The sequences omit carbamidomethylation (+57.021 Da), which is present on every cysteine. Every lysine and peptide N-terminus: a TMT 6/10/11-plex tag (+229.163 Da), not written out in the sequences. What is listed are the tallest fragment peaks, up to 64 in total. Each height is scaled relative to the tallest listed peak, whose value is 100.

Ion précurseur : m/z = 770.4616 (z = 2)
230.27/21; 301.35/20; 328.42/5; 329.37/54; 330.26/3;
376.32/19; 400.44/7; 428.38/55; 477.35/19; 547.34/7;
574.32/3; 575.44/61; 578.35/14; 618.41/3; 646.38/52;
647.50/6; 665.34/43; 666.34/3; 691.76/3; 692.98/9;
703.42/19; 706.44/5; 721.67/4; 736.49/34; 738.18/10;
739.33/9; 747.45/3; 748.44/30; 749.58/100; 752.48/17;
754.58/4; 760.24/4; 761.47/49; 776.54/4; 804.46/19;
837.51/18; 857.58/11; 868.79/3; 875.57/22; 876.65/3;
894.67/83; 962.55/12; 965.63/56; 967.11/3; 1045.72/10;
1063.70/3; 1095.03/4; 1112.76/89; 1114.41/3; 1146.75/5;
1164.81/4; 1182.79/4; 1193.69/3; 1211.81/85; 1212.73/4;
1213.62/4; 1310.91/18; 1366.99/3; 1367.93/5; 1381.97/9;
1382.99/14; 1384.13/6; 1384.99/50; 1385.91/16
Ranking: {"VVFAGTASTTK": 0.99}
Molecular formula: C64[13C]8H120N14[15N]2O20 | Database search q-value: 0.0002 | Protein: Uncharacterized protein (PAPYR_2303, A0ABQ8UV70) | Location: 130-140 | Taxon: Paratrimastix pyriformis
Fragment ions:
230.27/21 <?>; 301.35/20 <a1>; 328.42/5 <?>; 329.37/54 <b1>; 330.26/3 <?>;
376.32/19 <y1>; 400.44/7 <a2>; 428.38/55 <b2>; 477.35/19 <y2>; 547.34/7 <a3>;
574.32/3 <?>; 575.44/61 <b3>; 578.35/14 <y3>; 618.41/3 <a4>; 646.38/52 <b4>;
647.50/6 <?>; 665.34/43 <y4>; 666.34/3 <y4 isotope>; 691.76/3 <?>; 692.98/9 <?>;
703.42/19 <b5>; 706.44/5 <?>; 721.67/4 <?>; 736.49/34 <y5>; 738.18/10 <?>;
739.33/9 <?>; 747.45/3 <?>; 748.44/30 <?>; 749.58/100 <?>; 752.48/17 <?>;
754.58/4 <?>; 760.24/4 <?>; 761.47/49 <parent-18^2+>; 776.54/4 <a6>; 804.46/19 <b6>;
837.51/18 <y6>; 857.58/11 <b7-18>; 868.79/3 <?>; 875.57/22 <b7>; 876.65/3 <?>;
894.67/83 <y7>; 962.55/12 <b8>; 965.63/56 <y8>; 967.11/3 <?>; 1045.72/10 <b9-18>;
1063.70/3 <b9>; 1095.03/4 <?>; 1112.76/89 <y9>; 1114.41/3 <?>; 1146.75/5 <b10-18>;
1164.81/4 <b10>; 1182.79/4 <?>; 1193.69/3 <y10-18>; 1211.81/85 <y10>; 1212.73/4 <y10 isotope>;
1213.62/4 <?>; 1310.91/18 <?>; 1366.99/3 <?>; 1367.93/5 <?>; 1381.97/9 <?>;
1382.99/14 <?>; 1384.13/6 <?>; 1384.99/50 <?>; 1385.91/16 <?>

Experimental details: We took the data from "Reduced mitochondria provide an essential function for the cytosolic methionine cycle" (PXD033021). Biological source: Paratrimastix pyriformis. Recorded for this sample: material: cells; tmt channels: differential centrifugation subcellular fractions (LOPIT). The protein sample was treated with trypsin for digestion. Spectra were recorded on Orbitrap Fusion using CID fragmentation. Fragment tolerance: 0.5 m/z.